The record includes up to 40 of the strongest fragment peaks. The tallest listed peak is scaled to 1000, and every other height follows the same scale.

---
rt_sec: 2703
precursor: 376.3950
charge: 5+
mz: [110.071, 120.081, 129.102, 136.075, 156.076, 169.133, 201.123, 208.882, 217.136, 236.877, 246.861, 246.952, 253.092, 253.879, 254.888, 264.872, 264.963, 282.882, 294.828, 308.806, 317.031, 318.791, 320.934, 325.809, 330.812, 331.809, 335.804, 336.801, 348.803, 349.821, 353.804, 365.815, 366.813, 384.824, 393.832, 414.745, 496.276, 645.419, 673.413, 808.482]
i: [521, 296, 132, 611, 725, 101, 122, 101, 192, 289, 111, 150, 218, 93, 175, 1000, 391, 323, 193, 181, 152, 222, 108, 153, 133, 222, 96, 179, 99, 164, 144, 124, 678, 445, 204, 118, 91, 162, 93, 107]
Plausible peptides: {"DHKFDLMYAKRAFVH": "90%"}
Modified residues: none; Precursor error: -1.1 ppm; Explained intensity: 27%; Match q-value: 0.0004
Interpreted peaks:
110.071,imm H
120.081,imm F
136.075,imm Y
156.076,y1
253.092,b2
414.745,y7++
496.276,y8++

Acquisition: The sample was sourced from Homo sapiens. Experimental condition: material: tumor tissue; clinical group: clear cell renal cell carcinoma; extract: HLA class II peptides (Tü39 and L243 immunoprecipitation). No digest: the peptides were measured without adding a protease. Fragment spectra were generated by HCD and measured on LTQ Orbitrap.